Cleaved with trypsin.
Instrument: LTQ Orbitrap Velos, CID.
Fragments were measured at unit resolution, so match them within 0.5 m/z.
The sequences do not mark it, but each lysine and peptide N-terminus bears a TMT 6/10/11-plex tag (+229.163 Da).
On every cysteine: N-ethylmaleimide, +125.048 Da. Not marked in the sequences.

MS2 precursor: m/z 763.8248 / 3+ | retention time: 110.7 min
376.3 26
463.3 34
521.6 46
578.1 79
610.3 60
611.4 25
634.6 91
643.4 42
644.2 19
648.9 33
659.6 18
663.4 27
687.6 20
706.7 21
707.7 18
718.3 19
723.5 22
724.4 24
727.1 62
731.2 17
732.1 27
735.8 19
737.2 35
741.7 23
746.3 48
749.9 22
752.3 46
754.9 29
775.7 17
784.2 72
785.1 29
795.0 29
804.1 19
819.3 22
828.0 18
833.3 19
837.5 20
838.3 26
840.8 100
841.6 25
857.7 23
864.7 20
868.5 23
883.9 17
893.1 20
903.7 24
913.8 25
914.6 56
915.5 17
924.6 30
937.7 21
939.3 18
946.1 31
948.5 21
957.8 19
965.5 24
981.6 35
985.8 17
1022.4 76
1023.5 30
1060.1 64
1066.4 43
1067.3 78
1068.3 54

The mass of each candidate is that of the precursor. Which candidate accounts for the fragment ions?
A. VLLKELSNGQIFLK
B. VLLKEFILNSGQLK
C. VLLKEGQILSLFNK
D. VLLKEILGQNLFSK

Chosen: D (VLLKEILGQNLFSK).

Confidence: firm, 99%
What each peak is: 376.3 = y1; 463.3 = y2; 521.6 = b5²⁺; 578.1 = b6²⁺; 610.3 = y3; 611.4 = y3+i; 634.6 = b7²⁺; 723.5 = y4; 727.1 = b9²⁺; 784.2 = b10²⁺; 837.5 = y5; 840.8 = b11²⁺; 868.5 = y11²⁺; 924.6 = y12²⁺; 948.5 = y6-NH3 or b13-H2O²⁺; 957.8 = b13²⁺; 965.5 = y6; 981.6 = y13²⁺; 1022.4 = y7; 1023.5 = y7+i